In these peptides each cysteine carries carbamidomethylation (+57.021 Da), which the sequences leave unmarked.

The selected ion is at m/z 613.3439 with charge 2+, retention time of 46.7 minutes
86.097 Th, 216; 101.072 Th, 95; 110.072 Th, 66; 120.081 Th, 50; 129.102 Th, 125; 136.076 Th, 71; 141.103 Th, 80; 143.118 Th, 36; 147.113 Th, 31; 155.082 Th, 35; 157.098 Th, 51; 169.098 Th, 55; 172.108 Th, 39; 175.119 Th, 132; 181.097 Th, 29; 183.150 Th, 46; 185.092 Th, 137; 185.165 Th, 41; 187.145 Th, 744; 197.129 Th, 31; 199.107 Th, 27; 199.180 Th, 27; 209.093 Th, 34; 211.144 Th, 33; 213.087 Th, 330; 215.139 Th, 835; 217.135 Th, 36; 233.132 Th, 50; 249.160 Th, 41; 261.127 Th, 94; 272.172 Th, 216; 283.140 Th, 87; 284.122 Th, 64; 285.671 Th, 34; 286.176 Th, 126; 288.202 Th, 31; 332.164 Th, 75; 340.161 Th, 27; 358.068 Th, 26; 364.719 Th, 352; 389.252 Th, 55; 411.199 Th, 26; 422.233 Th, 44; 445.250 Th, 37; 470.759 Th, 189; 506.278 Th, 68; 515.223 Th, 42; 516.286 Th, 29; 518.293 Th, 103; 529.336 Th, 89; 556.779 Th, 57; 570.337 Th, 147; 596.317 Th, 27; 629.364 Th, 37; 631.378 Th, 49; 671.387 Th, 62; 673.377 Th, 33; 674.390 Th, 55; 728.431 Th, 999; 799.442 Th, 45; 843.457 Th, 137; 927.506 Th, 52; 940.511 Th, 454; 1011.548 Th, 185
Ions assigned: 175.119 [y1 +R]; 288.202 [y2 +L]; 389.252 [y3 +T]; 518.293 [y4 +E]; 631.378 [y5 +I]; 728.431 [y6 +P]; 364.719 [y6(2+)]; 843.457 [y7 +D]; 422.233 [y7(2+)]; 940.511 [y8 +P]; 470.759 [y8(2+)]; 1011.548 [y9 +A]; 506.278 [y9(2+)]; 215.139 [b2 +TL]; 286.176 [b3 +A]; 197.129 [b2-H2O]; 187.145 [a2]; 141.103 [int AP-CO]; 169.098 [int AP]; 183.150 [int PI-CO]; 185.092 [int PD-CO]; 211.144 [int PI]; 213.087 [int PD]; 284.122 [int APD]; 86.097 [immonium L/I]
Match: TLAPDPIETLR [confident, 99%]
Modified residues: none; Molecular formula: C54H92N14O18; Theoretical neutral mass: 1224.6714 Da; Precursor mass error: +1.5 ppm; Explained intensity: 72%; Bond coverage: 9 of 10; Source protein: Thiazole synthase (thiG, Q0RFM2); Protein positions: 102-112; Neutral mass: 1224.673 Da; Stretches of unproven order: T1-L2

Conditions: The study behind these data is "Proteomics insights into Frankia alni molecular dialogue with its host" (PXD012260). The material is from Frankia alni ACN14a. Sample details: strain: ACN14a. Digestion enzyme: trypsin. Spectra from Q Exactive.